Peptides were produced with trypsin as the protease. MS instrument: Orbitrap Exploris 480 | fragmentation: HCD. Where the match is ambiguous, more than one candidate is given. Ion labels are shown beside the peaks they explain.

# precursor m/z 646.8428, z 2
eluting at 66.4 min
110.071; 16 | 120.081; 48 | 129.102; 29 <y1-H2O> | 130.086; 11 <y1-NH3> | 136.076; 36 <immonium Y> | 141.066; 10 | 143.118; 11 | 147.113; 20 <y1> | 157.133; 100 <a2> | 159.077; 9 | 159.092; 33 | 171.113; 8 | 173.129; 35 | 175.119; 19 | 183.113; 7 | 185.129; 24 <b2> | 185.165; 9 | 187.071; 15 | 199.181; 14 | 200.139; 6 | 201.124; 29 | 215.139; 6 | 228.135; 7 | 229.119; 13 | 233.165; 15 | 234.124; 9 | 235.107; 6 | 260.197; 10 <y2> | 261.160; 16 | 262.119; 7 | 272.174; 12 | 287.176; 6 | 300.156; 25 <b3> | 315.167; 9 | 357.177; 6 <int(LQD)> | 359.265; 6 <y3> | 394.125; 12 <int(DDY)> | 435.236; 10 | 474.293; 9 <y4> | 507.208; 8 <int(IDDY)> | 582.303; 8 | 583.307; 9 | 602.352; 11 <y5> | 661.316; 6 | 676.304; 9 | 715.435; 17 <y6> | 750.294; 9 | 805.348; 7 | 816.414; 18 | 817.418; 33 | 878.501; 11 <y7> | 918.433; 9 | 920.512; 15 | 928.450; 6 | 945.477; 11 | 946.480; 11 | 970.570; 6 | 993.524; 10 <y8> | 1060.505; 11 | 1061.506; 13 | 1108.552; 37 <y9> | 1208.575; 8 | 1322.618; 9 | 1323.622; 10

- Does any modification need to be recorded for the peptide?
  No modifications to list.

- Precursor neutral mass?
  First m/z − 1.00728, then × 2: 1291.671 Da.

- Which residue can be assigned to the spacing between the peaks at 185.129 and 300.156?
  A gap of 115.027 fits aspartate (D), residue mass 115.027.

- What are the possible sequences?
  - AIDDYLQDVIK: 99%

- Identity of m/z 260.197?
  The m/z 260.197 peak is y2, meaning the last 2 residues (IK), charge 1+.

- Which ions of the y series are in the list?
  y1, y2, y3, y4, y5, y6, y7, y8 and y9.

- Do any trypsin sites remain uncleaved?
  Missed sites: 0.